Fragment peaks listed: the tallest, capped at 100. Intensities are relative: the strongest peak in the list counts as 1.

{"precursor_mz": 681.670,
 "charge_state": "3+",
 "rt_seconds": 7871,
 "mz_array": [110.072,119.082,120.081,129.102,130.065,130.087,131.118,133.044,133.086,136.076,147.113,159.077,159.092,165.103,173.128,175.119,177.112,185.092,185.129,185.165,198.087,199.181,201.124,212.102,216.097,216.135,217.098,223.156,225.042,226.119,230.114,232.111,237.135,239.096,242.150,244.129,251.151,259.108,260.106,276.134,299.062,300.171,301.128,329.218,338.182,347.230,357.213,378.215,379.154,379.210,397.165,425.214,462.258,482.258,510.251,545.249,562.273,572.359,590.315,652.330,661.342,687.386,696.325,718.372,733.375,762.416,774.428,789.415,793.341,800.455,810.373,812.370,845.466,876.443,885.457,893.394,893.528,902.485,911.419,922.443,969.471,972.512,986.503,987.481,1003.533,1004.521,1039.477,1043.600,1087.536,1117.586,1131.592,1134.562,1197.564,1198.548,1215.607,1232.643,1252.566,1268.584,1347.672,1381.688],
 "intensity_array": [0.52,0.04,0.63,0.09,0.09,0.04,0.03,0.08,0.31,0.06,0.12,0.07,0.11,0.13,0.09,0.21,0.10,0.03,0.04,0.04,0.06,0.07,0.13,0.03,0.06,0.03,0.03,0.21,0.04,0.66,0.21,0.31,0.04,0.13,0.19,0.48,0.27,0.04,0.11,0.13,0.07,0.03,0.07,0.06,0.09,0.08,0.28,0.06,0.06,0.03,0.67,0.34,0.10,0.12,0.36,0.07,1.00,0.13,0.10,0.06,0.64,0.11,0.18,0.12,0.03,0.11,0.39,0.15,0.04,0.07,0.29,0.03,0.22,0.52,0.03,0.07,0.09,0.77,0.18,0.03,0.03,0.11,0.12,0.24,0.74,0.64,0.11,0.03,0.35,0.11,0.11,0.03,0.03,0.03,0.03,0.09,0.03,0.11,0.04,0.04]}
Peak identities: imm(H) = 110.072, a1 = 133.044, imm(Y) = 136.076, int TG = 159.077, imm(W) = 159.092, y1 = 175.119, int AL = 185.129, int NT-H2O = 198.087, int TQ-H2O = 212.102, int NT = 216.097, int HI-CO = 223.156, int TQ = 230.114, a2 = 232.111, int VH = 237.135, int GAL = 242.150, int HI = 251.151, b2 = 260.106, int IW = 300.171, int WN = 301.128, y2 = 338.182, b3-H2O = 379.154, b3 = 397.165, y3 = 425.214, a4 = 482.258, b4 = 510.251, y4-NH3 = 545.249, y4 = 562.273, y5 = 661.342, b5 = 696.325, y6 = 774.428, b6-NH3 = 793.341, b6 = 810.373, y7 = 845.466, y8-NH3 = 885.457, y8 = 902.485, b7 = 911.419, y9-NH3 = 986.503, y9 = 1003.533, b8 = 1039.477, y10 = 1131.592, y11-NH3 = 1215.607, y11 = 1232.643, b11 = 1268.584
Ranked matches:
1. C(+57.02)VHIWNTQTGALVHSYR picked at isotope +1 [90%]
Chemical formula: C90H136N28O25S
Monoisotopic mass: 2040.9952 Da
Intensity explained: 56%

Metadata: Sample source (organism): Homo sapiens. Recorded for this sample: strain: HEK293T; material: cells; method: Q Exactive, data-dependent MS/MS. Digestion was done with trypsin. MS2 fragmentation method: HCD.